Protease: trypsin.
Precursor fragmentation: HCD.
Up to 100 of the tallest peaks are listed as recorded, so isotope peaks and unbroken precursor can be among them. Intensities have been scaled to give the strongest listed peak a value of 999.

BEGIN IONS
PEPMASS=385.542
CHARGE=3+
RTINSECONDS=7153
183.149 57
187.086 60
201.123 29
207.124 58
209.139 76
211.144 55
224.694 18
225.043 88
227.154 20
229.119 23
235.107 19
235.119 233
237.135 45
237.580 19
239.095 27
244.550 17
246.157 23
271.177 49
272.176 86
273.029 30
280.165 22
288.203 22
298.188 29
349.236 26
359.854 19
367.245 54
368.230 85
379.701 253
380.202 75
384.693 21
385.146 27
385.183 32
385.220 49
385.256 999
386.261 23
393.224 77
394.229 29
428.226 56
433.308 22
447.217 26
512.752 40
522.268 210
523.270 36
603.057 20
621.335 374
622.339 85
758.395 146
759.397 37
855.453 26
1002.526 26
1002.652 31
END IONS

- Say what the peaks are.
  246.157 y2+, 393.224 y3+, 522.268 y4+, 621.335 y5+, 758.395 y6+, 379.701 y6++, 855.453 y7+, 428.226 y7++, 512.752 y8-NH3++, 272.176 a2+, 201.123 internal VE-CO, 207.124 internal PH-CO, 209.139 internal HV-CO, 229.119 internal VE, 235.119 internal PH, 237.135 internal HV, 380.202 y6++ isotope, 394.229 y3+ isotope, 523.270 y4+ isotope, 622.339 y5+ isotope, 759.397 y6+ isotope

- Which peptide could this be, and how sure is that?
  LWPHVEFAR
Confidence in the match: 99%

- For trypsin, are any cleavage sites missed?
  Missed sites: 0.